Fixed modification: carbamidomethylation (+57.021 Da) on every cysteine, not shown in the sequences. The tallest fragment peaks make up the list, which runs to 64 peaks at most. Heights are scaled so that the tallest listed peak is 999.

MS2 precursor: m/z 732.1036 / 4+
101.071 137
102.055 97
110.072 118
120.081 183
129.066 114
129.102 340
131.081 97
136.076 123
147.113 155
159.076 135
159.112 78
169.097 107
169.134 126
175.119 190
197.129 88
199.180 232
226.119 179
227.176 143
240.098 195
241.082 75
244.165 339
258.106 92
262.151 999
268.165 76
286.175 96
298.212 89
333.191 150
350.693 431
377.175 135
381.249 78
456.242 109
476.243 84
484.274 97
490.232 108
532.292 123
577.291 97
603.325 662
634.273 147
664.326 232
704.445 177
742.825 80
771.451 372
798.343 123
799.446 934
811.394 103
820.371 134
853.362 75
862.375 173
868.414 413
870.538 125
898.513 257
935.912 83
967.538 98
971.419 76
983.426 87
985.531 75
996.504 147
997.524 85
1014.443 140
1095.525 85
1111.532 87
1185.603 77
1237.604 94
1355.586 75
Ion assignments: {"y1+ +R": 175.119, "y2+ +S": 262.151, "y3+ +D": 377.175, "y4+ +V": 476.243, "y5+ +T": 577.291, "y6+ +S": 664.326, "y7+ +F": 811.394, "y8+ +G": 868.414, "y9+ +K": 996.504, "y10+ +D": 1111.532, "y12+ +ED": 1355.586, "y13++ +E": 742.825, "y18++": 1014.443, "b4+": 532.292, "b5+ +A": 603.325, "b6++ +P": 350.693, "b7+ +V": 799.446, "b8+ +V": 898.513, "b9+ +S": 985.531, "b11+ +AE": 1185.603, "y14-NH3++": 798.343, "y15-NH3++": 862.375, "b2-NH3++": 120.081, "b9-H2O+": 967.538, "b9-H2O++": 484.274, "a7+": 771.451, "SA-CO internal": 131.081, "SA internal": 159.076, "AP internal": 169.097, "PV-CO internal": 169.134, "PV internal": 197.129, "EQ-H2O internal": 240.098, "EQ internal": 258.106, "APV internal": 268.165, "VVS internal": 286.175, "KGF internal": 333.191, "Q immonium": 101.071, "E immonium": 102.055}
Putative IDs: {"VRFEAPVVSAEQQEEDDKGFSTVDSR": 0.99}
PTMs: none
Mass error: +2.2 ppm
Matched intensity: 69%
Cleavages seen: 19 of 25
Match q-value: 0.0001
Source protein: Eukaryotic translation initiation factor 3 subunit C (nip-1, Q7SBD4)
Protein positions: 223-248
Species: Neurospora crassa
Measured neutral mass: 2924.385 Da
Order not fixed by the main ion series: V1-E4, A10-E11, E15-D16

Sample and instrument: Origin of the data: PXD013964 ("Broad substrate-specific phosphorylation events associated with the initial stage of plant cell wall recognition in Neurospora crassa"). Organism: Neurospora crassa. Sample details: strain: FGSC 2489; genotype: wild type; medium: Vogel's salts, pre-grown on 2% sucrose; treatment: glucomannodextrins; dose: 2 mM; time: 2 minute. The proteins had been digested by trypsin. Analysis was carried out on Q Exactive.